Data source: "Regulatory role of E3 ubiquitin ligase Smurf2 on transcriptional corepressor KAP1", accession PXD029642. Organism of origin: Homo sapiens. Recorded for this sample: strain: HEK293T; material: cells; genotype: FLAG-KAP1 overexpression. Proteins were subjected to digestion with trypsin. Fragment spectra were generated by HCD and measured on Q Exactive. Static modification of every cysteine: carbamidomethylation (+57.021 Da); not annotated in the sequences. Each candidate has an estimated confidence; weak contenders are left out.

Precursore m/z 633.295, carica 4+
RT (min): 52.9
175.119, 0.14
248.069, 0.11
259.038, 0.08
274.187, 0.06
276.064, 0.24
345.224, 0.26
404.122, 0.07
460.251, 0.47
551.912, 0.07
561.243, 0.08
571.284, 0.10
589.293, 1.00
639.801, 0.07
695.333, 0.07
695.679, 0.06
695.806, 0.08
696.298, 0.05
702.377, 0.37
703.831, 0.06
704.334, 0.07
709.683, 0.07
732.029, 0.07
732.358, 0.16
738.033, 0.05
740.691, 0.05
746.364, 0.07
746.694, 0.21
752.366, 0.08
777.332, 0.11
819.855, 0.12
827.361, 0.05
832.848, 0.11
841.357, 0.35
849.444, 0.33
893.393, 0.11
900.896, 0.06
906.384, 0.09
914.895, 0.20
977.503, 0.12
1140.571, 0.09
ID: DCQLNAHK(carb)DHQYQFLEDAVR
Match confidence: 85%
Competing matches: anything else, 15%
Molecular formula: C107H160N34O36S; Calculated mass: 2529.1455 Da; Explained intensity: 74%; Bond coverage: 11 of 19; Protein match: Transcription intermediary factor 1-beta (TRIM28, Q13263); Residues whose order the peaks leave open: D1-C2, L4-Q11
Matched peaks:
175.119, 0.14 y1
248.069, 0.11 a2
259.038, 0.08 ?
274.187, 0.06 y2
276.064, 0.24 b2
345.224, 0.26 y3
404.122, 0.07 b3
460.251, 0.47 y4
551.912, 0.07 ?
561.243, 0.08 b13(3+)
571.284, 0.10 y5-H2O
589.293, 1.00 y5
639.801, 0.07 ?
695.333, 0.07 ?
695.679, 0.06 ?
695.806, 0.08 ?
696.298, 0.05 ?
702.377, 0.37 y6
703.831, 0.06 ?
704.334, 0.07 ?
709.683, 0.07 y17(3+)
732.029, 0.07 ?
732.358, 0.16 ?
738.033, 0.05 ?
740.691, 0.05 ?
746.364, 0.07 ?
746.694, 0.21 ?
752.366, 0.08 y18(3+)
777.332, 0.11 b12(2+)
819.855, 0.12 ?
827.361, 0.05 ?
832.848, 0.11 b13-NH3(2+)
841.357, 0.35 b13(2+)
849.444, 0.33 y7
893.393, 0.11 ?
900.896, 0.06 ?
906.384, 0.09 b14-NH3(2+)
914.895, 0.20 b14(2+)
977.503, 0.12 y8
1140.571, 0.09 y9